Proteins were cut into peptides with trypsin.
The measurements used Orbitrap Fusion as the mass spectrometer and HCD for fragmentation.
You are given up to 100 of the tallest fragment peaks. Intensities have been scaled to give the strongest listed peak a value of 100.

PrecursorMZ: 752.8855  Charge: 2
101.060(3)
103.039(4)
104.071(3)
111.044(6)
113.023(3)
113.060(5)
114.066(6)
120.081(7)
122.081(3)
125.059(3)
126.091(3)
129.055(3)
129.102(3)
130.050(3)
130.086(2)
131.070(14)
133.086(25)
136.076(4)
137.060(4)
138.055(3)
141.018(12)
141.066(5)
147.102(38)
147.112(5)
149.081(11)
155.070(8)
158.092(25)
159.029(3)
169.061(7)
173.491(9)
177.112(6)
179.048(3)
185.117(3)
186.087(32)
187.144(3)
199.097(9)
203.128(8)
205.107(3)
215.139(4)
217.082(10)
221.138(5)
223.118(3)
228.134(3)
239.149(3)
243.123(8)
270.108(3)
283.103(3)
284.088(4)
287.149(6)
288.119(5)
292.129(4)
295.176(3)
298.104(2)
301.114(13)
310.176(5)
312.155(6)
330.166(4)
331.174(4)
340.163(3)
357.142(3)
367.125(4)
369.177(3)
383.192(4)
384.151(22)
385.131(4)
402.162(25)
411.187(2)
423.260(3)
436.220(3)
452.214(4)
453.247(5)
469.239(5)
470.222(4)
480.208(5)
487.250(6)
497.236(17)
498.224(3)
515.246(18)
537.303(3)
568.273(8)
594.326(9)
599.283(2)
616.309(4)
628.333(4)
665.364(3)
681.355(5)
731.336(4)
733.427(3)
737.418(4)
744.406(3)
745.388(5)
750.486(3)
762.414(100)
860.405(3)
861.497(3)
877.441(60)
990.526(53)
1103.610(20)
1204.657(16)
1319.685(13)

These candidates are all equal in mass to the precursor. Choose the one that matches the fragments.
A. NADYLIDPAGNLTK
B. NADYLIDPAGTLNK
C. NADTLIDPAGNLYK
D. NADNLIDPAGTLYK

Result: C, NADTLIDPAGNLYK. The number of matched b and y ions is 5 for A, 5 for B, 17 for C and 7 for D.

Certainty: 0.99
Ion assignments: {"147.112": "y1+", "310.176": "y2+", "423.260": "y3+", "537.303": "y4+", "594.326": "y5+", "665.364": "y6+", "762.414": "y7+", "877.441": "y8+", "990.526": "y9+", "1103.610": "y10+", "1204.657": "y11+", "1319.685": "y12+", "186.087": "b2+", "301.114": "b3+", "402.162": "b4+", "515.246": "b5+", "628.333": "b6+", "129.102": "y1-H2O+", "130.086": "y1-NH3+", "745.388": "y7-NH3+", "487.250": "y9-NH3++", "169.061": "b2-NH3+", "283.103": "b3-H2O+", "284.088": "b3-NH3+", "384.151": "b4-H2O+", "497.236": "b5-H2O+", "498.224": "b5-NH3+", "158.092": "a2+", "187.144": "internal TL-CO", "215.139": "internal TL", "217.082": "internal DT", "228.134": "internal NL", "270.108": "internal ADT-H2O", "288.119": "internal ADT", "312.155": "internal DTL-H2O", "330.166": "internal DTL", "340.163": "internal PAGN", "453.247": "internal PAGNL", "616.309": "internal PAGNLY", "136.076": "Imm-Y"}